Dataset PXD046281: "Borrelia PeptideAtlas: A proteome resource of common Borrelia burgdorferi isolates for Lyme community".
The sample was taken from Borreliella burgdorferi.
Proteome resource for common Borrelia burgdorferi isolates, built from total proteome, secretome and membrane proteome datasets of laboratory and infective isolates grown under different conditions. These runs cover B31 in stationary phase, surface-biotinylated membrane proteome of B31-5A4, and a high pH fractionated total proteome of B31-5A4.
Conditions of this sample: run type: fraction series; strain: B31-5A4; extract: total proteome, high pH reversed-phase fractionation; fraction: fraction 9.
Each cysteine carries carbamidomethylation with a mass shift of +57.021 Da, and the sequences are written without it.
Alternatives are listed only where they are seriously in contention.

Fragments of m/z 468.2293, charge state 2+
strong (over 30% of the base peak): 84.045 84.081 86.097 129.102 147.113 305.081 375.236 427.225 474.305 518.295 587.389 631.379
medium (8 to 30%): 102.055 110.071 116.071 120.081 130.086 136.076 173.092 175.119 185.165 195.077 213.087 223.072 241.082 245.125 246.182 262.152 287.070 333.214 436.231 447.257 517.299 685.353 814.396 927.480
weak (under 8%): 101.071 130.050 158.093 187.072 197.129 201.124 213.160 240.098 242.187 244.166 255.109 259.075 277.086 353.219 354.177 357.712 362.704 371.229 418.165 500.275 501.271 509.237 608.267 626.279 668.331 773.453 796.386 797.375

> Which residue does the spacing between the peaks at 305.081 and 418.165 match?
The match is leucine or isoleucine (L/I): gap 113.084, residue mass 113.084.

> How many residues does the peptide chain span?
7 amino acid residues.

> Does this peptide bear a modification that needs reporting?
Yes, the peptide bears acetylation on the N-terminus, oxidation on M1 and deamidation on N2.

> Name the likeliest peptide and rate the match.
{"(+42.01)-M(+15.99)N(+0.98)LNEKK": 0.99}

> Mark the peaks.
y1 at 147.113, y4 at 518.295, y5 at 631.379, b2 at 305.081, b3 at 418.165, y1-H2O at 129.102, y1-NH3 at 130.086, y4-NH3 at 501.271, b2-CH4SO at 241.082, b2-H2O at 287.070, a2 at 277.086, prec-CH4SO++ at 436.231, imm E-H2O at 84.045, imm K-NH3 at 84.081, imm L/I at 86.097, imm E at 102.055